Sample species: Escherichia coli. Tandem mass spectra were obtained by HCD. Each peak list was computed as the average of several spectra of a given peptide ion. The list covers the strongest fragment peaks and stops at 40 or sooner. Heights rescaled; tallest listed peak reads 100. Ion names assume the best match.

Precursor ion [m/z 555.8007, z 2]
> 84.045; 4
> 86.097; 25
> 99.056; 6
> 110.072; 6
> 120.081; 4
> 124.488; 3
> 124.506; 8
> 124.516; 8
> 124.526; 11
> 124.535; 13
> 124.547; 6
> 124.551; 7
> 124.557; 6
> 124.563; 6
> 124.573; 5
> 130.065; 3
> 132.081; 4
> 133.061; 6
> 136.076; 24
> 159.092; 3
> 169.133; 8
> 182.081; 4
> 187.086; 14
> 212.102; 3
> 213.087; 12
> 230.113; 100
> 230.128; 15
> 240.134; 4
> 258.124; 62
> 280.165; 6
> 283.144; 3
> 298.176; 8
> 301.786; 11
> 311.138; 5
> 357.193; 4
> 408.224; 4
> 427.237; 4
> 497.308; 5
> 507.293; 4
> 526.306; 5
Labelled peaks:
133.061,y1 +N
230.113,y2 +P
258.124,b2 +AW
357.193,b3 +V
212.102,y2-18
213.087,y2-17
230.128,a2
280.165,internal-PVT-18
298.176,internal-PVT
84.045,immonium Q-17
159.092,immonium W
Sequences that fit:
#1 AWVPVTQVPN (90%)
PTMs: none
Theoretical neutral mass: 1109.5869 Da
Intensity explained: 51%
Bond coverage: 4 of 9
Source protein: Xaa-Pro dipeptidase (pepQ, P21165)
Position in protein: 58-67